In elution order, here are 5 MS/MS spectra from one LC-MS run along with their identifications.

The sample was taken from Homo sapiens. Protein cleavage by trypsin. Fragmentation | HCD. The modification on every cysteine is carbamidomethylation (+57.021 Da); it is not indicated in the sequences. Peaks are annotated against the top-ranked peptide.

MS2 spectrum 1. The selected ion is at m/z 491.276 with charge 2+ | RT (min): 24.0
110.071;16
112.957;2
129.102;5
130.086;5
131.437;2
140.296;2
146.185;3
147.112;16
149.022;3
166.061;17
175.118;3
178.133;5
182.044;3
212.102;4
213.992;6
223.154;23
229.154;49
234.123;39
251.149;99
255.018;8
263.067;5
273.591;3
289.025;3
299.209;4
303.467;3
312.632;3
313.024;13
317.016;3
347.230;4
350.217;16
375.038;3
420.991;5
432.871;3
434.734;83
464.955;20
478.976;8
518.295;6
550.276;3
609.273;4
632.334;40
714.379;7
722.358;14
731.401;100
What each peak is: 731.401 = y7; 251.149 = b2; 434.734 = y8(2+); 632.334 = y6; 223.154 = a2; 110.071 = H immonium; 350.217 = b3; 147.112 = y1; 722.358 = b7; 714.379 = y7-NH3; 518.295 = y5; 129.102 = y1-H2O; 130.086 = y1-NH3; 347.230 = y3
Match: LHVNGNSIK - high
Modifications: none | Chemical formula: C42H72N14O13 | Calculated mass: 980.5403 Da | Stretches of unproven order: G5-N6

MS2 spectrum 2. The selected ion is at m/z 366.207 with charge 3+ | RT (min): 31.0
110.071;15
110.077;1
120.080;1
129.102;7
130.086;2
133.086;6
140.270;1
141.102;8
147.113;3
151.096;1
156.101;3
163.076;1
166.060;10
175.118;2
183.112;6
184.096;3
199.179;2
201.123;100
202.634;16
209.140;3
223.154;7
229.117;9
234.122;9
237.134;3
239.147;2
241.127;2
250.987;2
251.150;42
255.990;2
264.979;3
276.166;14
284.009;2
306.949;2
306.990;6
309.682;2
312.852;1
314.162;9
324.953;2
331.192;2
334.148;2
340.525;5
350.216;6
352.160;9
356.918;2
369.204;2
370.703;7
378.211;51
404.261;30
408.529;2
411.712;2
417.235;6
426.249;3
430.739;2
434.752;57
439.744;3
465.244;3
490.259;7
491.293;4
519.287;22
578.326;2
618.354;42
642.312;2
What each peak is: 201.123 = a2; 434.752 = y7(2+); 378.211 = y6(2+); 618.354 = y5; 251.150 = internal LH; 404.261 = y3; 519.287 = y4; 202.634 = y3(2+); 110.071 = H immonium; 352.160 = internal HVD; 229.117 = b2; 223.154 = internal LH-CO; 129.102 = y1-H2O; 350.216 = internal LHV; 491.293 = y8(2+); 465.244 = internal LHVD; 237.134 = internal HV; 147.113 = y1; 209.140 = internal HV-CO; 578.326 = b5; 369.204 = y6-H2O(2+); 130.086 = y1-NH3; 309.682 = y5(2+)
Match: DLLHVDTRK - high
Modifications: none | Chemical formula: C47H81N15O15 | Calculated mass: 1095.6037 Da | Stretches of unproven order: T7-R8

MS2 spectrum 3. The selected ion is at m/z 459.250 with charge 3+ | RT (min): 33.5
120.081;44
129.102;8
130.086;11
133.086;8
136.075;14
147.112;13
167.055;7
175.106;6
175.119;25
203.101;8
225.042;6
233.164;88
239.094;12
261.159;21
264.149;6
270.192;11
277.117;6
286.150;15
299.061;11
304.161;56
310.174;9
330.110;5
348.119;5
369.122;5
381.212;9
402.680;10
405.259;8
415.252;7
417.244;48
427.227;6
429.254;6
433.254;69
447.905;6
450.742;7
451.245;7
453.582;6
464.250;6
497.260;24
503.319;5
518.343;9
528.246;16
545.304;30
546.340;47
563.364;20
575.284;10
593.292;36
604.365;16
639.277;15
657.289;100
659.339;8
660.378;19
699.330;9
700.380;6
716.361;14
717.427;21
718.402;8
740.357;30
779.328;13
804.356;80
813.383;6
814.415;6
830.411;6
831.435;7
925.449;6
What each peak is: 433.254 = b3; 304.161 = y2; 417.244 = y3; 546.340 = b4; 545.304 = y4; 175.119 = y1; 660.378 = b5; 286.150 = y2-H2O; 136.075 = Y immonium; 716.361 = y6; 270.192 = b2; 699.330 = y6-NH3; 518.343 = a4; 659.339 = y5; 405.259 = a3; 831.435 = b7; 415.252 = b3-H2O; 814.415 = b7-NH3; 264.149 = y4-H2O(2+); 453.582 = prec-NH3(3+); 700.380 = b6-NH3; 813.383 = y7-NH3; 830.411 = y7
Match: RLYLNGNQIER - high
Modifications: none | Chemical formula: C59H98N20O18 | Calculated mass: 1374.7368 Da | Stretches of unproven order: R1-L2

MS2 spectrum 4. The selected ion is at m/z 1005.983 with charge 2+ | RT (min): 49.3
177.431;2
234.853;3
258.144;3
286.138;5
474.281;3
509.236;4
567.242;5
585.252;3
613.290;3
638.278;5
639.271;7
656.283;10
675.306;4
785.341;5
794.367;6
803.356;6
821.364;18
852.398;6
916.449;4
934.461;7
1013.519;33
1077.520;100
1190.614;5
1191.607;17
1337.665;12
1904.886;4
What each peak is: 1077.520 = y9; 1013.519 = y9-CH4SO; 821.364 = b8; 1337.665 = y11; 656.283 = b7-H2O; 803.356 = b8-H2O; 638.278 = y5; 286.138 = b3; 509.236 = y4; 585.252 = b6-H2O; 258.144 = a3
Match: DGLSTEAFIPQTIEQM[+15.9949]SK - fairly high
Modifications: oxidation on M16 | Chemical formula: C86H139N21O32S | Calculated mass: 2009.9616 Da | Stretches of unproven order: D1-L3, S4-A7, P10-I13, Q15-K18

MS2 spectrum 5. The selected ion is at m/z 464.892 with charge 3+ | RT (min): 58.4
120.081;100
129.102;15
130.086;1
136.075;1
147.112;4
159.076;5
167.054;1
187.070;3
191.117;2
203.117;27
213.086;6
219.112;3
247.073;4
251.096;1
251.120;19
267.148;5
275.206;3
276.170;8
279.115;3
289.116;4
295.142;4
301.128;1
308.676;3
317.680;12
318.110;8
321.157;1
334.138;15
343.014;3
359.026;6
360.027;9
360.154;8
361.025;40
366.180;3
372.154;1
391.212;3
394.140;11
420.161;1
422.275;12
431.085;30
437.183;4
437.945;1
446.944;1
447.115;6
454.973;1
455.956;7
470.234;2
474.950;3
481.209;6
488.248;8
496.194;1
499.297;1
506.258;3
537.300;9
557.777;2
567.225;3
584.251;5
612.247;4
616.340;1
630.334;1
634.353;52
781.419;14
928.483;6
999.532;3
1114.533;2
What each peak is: 120.081 = F immonium; 634.353 = y5; 251.120 = a2; 334.138 = internal DAF; 129.102 = y1-H2O; 781.419 = y6; 422.275 = y3; 317.680 = y5(2+); 394.140 = b3; 537.300 = y4; 276.170 = internal FK; 318.110 = internal MDA; 360.154 = internal FPD; 488.248 = internal PDFK; 213.086 = internal PD; 481.209 = internal DAFF; 928.483 = y7; 159.076 = internal DA-CO; 267.148 = internal FF-CO; 584.251 = a5; 147.112 = y1; 247.073 = internal MD; 612.247 = b5; 295.142 = internal FF; 219.112 = internal AF; 187.070 = internal DA; 275.206 = y2; 308.676 = y5-H2O(2+); 279.115 = b2; 391.212 = y6(2+); 999.532 = y8; 366.180 = internal AFF; 191.117 = internal AF-CO; 557.777 = y9(2+); 616.340 = y5-H2O; 130.086 = y1-NH3
Match: FMDAFFPDFKK - high
Modifications: none | Chemical formula: C69H93N13O16S | Calculated mass: 1391.6584 Da | Stretches of unproven order: F1-M2